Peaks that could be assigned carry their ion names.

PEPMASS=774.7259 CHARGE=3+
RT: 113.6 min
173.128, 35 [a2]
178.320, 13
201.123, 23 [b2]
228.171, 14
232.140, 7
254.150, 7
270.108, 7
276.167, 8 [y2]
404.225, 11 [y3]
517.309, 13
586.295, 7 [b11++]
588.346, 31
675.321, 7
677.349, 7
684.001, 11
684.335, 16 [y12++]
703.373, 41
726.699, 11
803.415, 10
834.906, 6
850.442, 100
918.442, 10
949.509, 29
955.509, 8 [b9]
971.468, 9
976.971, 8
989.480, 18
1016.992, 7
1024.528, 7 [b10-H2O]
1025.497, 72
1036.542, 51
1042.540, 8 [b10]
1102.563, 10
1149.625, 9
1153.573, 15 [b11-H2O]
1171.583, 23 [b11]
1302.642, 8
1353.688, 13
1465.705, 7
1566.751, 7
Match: TVEEKPLSASELAVFDAMQTR
Probability: 90%
Modifications: none
Error: -0.6 ppm
Share of listed intensity explained: 23%
Bond coverage: 6 of 20
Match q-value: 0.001
Stretches of unproven order: T1-V2, E3-A9, L12-M18, T20-R21
Looks chimeric with: VKPSELTTYEALADKQWEGR, 3+, precursor 774.40. Ions: b2 228.171, y2 232.140, y5 675.321, y6 803.415, y7 918.442, y8 989.480, y9 1102.563, y11 1302.642, y12 1465.705, y13 1566.751

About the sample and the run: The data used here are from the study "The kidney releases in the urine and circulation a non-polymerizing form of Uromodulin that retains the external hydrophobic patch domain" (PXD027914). Experimental condition: organism: Homo sapiens; method: Orbitrap Fusion Lumos, trypsin digest, EThcD. The proteins were cleaved with trypsin. Fragmentation used: HCD.